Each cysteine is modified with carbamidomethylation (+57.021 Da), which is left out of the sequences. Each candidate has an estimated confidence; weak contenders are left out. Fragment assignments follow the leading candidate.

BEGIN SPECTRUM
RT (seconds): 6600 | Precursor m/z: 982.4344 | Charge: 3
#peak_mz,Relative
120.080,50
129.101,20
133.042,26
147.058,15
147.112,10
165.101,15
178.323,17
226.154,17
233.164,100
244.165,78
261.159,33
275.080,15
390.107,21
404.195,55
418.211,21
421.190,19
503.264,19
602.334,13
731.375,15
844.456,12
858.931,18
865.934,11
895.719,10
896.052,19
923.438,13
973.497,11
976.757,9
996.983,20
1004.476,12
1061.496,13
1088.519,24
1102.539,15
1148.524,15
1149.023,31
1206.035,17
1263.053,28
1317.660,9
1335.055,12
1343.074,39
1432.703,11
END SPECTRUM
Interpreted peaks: nothing assigned
Match: no confident match

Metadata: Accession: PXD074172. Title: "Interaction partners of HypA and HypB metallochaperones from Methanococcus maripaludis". Sample species: Methanococcus maripaludis. The study identifies proteins that interact with the nickel metallochaperones HypA and HypB in the methanogen Methanococcus maripaludis. Strep-tagged HypA or HypB was overexpressed in M. maripaludis and affinity purified, and co-purifying proteins were identified by LC-MS/MS. Conditions of this sample: material: Strep-Tactin affinity-purified protein complexes. For digestion, trypsin was used. Note that the instrument was Orbitrap Fusion Lumos.